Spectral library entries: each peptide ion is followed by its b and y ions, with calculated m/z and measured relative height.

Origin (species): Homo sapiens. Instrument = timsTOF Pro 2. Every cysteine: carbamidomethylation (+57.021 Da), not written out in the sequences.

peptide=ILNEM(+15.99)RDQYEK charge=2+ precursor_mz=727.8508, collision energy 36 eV
pic 227.175 intensité 86 "b(2)"
pic 276.155 intensité 95 "y(2)"
pic 470.261 intensité 40 "b(4)"
pic 567.277 intensité 60 "y(4)"
pic 682.304 intensité 48 "y(5)"
pic 838.405 intensité 43 "y(6)"
pic 888.424 intensité 100 "b(7)"
pic 985.441 intensité 50 "y(7)"
pic 1308.589 intensité 99 "b(10)"

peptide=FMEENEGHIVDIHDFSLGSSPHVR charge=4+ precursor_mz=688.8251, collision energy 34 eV
pic 279.116 intensité 20 "b(2)"
pic 411.246 intensité 14 "y(3)"
pic 426.738 intensité 82 "y(8)++"
pic 508.299 intensité 69 "y(4)"
pic 595.331 intensité 47 "y(5)"
pic 601.302 intensité 81 "y(11)++"
pic 726.373 intensité 100 "y(13)++"
pic 739.385 intensité 63 "y(7)"
pic 833.421 intensité 47 "y(15)++"
pic 833.862 intensité 55 "b(14)++"
pic 852.469 intensité 54 "y(8)"
pic 889.963 intensité 58 "y(16)++"
pic 939.501 intensité 57 "y(9)"
pic 987.003 intensité 35 "y(18)++"
pic 1086.569 intensité 42 "y(10)"
pic 1087.451 intensité 38 "b(9)"
pic 1201.596 intensité 31 "y(11)"
pic 1301.547 intensité 24 "b(11)"

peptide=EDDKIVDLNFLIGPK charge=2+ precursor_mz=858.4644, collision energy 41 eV
pic 301.187 intensité 100 "y(3)"
pic 700.351 intensité 81 "b(6)"
pic 788.466 intensité 60 "y(7)"
pic 901.551 intensité 63 "y(8)"
pic 1016.578 intensité 44 "y(9)"
pic 1115.646 intensité 58 "y(10)"
pic 1228.730 intensité 99 "y(11)"
pic 1415.742 intensité 53 "b(12)"
pic 1472.763 intensité 45 "b(13)"

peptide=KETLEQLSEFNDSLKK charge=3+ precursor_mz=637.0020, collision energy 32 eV
pic 465.251 intensité 87 "b(8)++"
pic 472.277 intensité 59 "b(4)"
pic 475.324 intensité 100 "y(4)"
pic 534.272 intensité 97 "y(9)++"
pic 590.351 intensité 54 "y(5)"
pic 601.319 intensité 61 "b(5)"
pic 704.394 intensité 59 "y(6)"
pic 729.378 intensité 58 "b(6)"
pic 842.462 intensité 59 "b(7)"
pic 851.462 intensité 71 "y(7)"
pic 929.494 intensité 91 "b(8)"
pic 980.505 intensité 64 "y(8)"
pic 1067.537 intensité 28 "y(9)"
pic 1205.605 intensité 60 "b(10)"

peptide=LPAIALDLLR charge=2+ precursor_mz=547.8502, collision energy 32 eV
pic 282.181 intensité 72 "b(3)"
pic 395.265 intensité 70 "b(4)"
pic 401.287 intensité 100 "y(3)"
pic 466.302 intensité 23 "b(5)"
pic 516.314 intensité 56 "y(4)"
pic 629.398 intensité 59 "y(5)"
pic 700.435 intensité 100 "y(6)"
pic 813.519 intensité 78 "y(7)"
pic 884.556 intensité 56 "y(8)"
pic 981.609 intensité 48 "y(9)"

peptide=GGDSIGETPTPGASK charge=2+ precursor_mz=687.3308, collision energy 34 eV
pic 234.145 intensité 100 "y(2)"
pic 305.182 intensité 45 "y(3)"
pic 317.109 intensité 67 "b(4)"
pic 430.193 intensité 97 "b(5)"
pic 459.256 intensité 57 "y(5)"
pic 560.304 intensité 78 "y(6)"
pic 616.257 intensité 71 "b(7)"
pic 657.357 intensité 28 "y(7)"
pic 717.305 intensité 79 "b(8)"
pic 758.404 intensité 60 "y(8)"
pic 887.447 intensité 48 "y(9)"
pic 915.405 intensité 37 "b(10)"
pic 944.468 intensité 81 "y(10)"
pic 1057.552 intensité 23 "y(11)"
pic 1069.480 intensité 47 "b(12)"
pic 1140.517 intensité 54 "b(13)"

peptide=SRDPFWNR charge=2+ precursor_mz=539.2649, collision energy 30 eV
pic 359.167 intensité 100 "b(3)"
pic 456.220 intensité 36 "b(4)"
pic 475.241 intensité 37 "y(3)"
pic 603.289 intensité 33 "b(5)"
pic 622.310 intensité 32 "y(4)"
pic 719.362 intensité 59 "y(5)"
pic 834.389 intensité 61 "y(6)"
pic 903.411 intensité 32 "b(7)"

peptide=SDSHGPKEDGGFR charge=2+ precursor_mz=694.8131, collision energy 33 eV
pic 436.230 intensité 100 "y(4)"
pic 551.257 intensité 38 "y(5)"
pic 680.300 intensité 49 "y(6)"
pic 905.448 intensité 43 "y(8)"
pic 953.396 intensité 44 "b(9)"
pic 962.469 intensité 45 "y(9)"

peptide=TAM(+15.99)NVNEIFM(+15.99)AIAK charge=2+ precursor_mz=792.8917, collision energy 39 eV
pic 320.127 intensité 34 "b(3)"
pic 331.234 intensité 58 "y(3)"
pic 402.271 intensité 52 "y(4)"
pic 434.170 intensité 30 "b(4)"
pic 533.239 intensité 23 "b(5)"
pic 549.307 intensité 49 "y(5)"
pic 647.282 intensité 28 "b(6)"
pic 696.375 intensité 100 "y(6)"
pic 776.324 intensité 37 "b(7)"
pic 809.459 intensité 70 "y(7)"
pic 889.408 intensité 26 "b(8)"
pic 938.502 intensité 53 "y(8)"
pic 1036.477 intensité 30 "b(9)"
pic 1052.544 intensité 51 "y(9)"
pic 1254.549 intensité 45 "b(11)"
pic 1265.656 intensité 19 "y(11)"
pic 1412.691 intensité 36 "y(12)"
pic 1483.728 intensité 58 "y(13)"

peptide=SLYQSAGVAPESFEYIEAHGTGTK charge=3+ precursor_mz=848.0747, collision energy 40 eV
pic 305.182 intensité 54 "y(3)"
pic 364.187 intensité 78 "b(3)"
pic 406.230 intensité 21 "y(4)"
pic 463.251 intensité 33 "y(5)"
pic 492.245 intensité 30 "b(4)"
pic 538.772 intensité 33 "y(10)++"
pic 579.277 intensité 37 "b(5)"
pic 600.310 intensité 37 "y(6)"
pic 603.293 intensité 39 "y(11)++"
pic 650.314 intensité 41 "b(6)"
pic 671.347 intensité 25 "y(7)"
pic 676.828 intensité 33 "y(12)++"
pic 707.336 intensité 42 "b(7)"
pic 720.344 intensité 25 "y(13)++"
pic 800.390 intensité 35 "y(8)"
pic 806.404 intensité 19 "b(8)"
pic 833.391 intensité 34 "y(15)++"
pic 868.910 intensité 100 "y(16)++"
pic 877.441 intensité 26 "b(9)"
pic 913.474 intensité 35 "y(9)"
pic 918.444 intensité 18 "y(17)++"
pic 946.955 intensité 53 "y(18)++"
pic 982.473 intensité 58 "y(19)++"
pic 1025.990 intensité 75 "y(20)++"
pic 1076.537 intensité 14 "y(10)"
pic 1090.019 intensité 39 "y(21)++"
pic 1171.550 intensité 39 "y(22)++"
pic 1190.569 intensité 9 "b(12)"
pic 1205.580 intensité 24 "y(11)"
pic 1337.637 intensité 17 "b(13)"
pic 1352.648 intensité 20 "y(12)"
pic 1439.680 intensité 12 "y(13)"
pic 1629.743 intensité 5 "b(15)"
pic 1665.776 intensité 44 "y(15)"

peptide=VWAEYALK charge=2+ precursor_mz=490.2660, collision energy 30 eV
pic 260.197 intensité 43 "y(2)"
pic 286.155 intensité 24 "b(2)"
pic 331.234 intensité 13 "y(3)"
pic 357.192 intensité 25 "b(3)"
pic 494.297 intensité 12 "y(4)"
pic 623.340 intensité 15 "y(5)"
pic 694.377 intensité 100 "y(6)"
pic 880.456 intensité 44 "y(7)"

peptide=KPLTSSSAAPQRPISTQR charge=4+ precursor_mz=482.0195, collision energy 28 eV
pic 226.155 intensité 43 "b(2)"
pic 440.287 intensité 61 "b(4)"
pic 491.257 intensité 48 "y(4)"
pic 493.281 intensité 55 "y(8)++"
pic 527.319 intensité 44 "b(5)"
pic 541.807 intensité 100 "y(9)++"
pic 577.325 intensité 62 "y(10)++"
pic 604.341 intensité 33 "y(5)"
pic 612.838 intensité 100 "b(12)++"
pic 612.844 intensité 65 "y(11)++"
pic 614.351 intensité 13 "b(6)"
pic 656.360 intensité 61 "y(12)++"
pic 701.383 intensité 98 "b(7)"
pic 701.394 intensité 22 "y(6)"
pic 761.423 intensité 32 "b(15)++"
pic 772.420 intensité 28 "b(8)"
pic 843.457 intensité 23 "b(9)"
pic 857.495 intensité 61 "y(7)"

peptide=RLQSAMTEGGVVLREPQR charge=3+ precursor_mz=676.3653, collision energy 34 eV
pic 398.251 intensité 96 "b(3)"
pic 400.230 intensité 78 "y(3)"
pic 556.320 intensité 85 "b(5)"
pic 788.408 intensité 38 "b(7)"
pic 814.433 intensité 98 "b(15)++"
pic 926.989 intensité 100 "b(17)++"
pic 1031.494 intensité 57 "b(10)"
pic 1130.562 intensité 53 "b(11)"

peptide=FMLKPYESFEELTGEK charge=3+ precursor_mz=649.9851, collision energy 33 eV
pic 279.116 intensité 61 "b(2)"
pic 333.177 intensité 46 "y(3)"
pic 434.225 intensité 44 "y(4)"
pic 455.231 intensité 75 "b(7)++"
pic 476.735 intensité 70 "y(8)++"
pic 520.251 intensité 39 "y(9)++"
pic 547.309 intensité 56 "y(5)"
pic 636.802 intensité 68 "b(10)++"
pic 676.351 intensité 31 "y(6)"
pic 714.830 intensité 100 "y(12)++"
pic 757.865 intensité 60 "b(12)++"
pic 778.878 intensité 67 "y(13)++"
pic 780.411 intensité 28 "b(6)"
pic 805.394 intensité 41 "y(7)"
pic 835.420 intensité 51 "y(14)++"
pic 909.454 intensité 55 "b(7)"
pic 952.462 intensité 47 "y(8)"
pic 996.486 intensité 49 "b(8)"
pic 1039.494 intensité 33 "y(9)"
pic 1143.554 intensité 27 "b(9)"
pic 1168.537 intensité 45 "y(10)"
pic 1272.597 intensité 29 "b(10)"
pic 1428.653 intensité 34 "y(12)"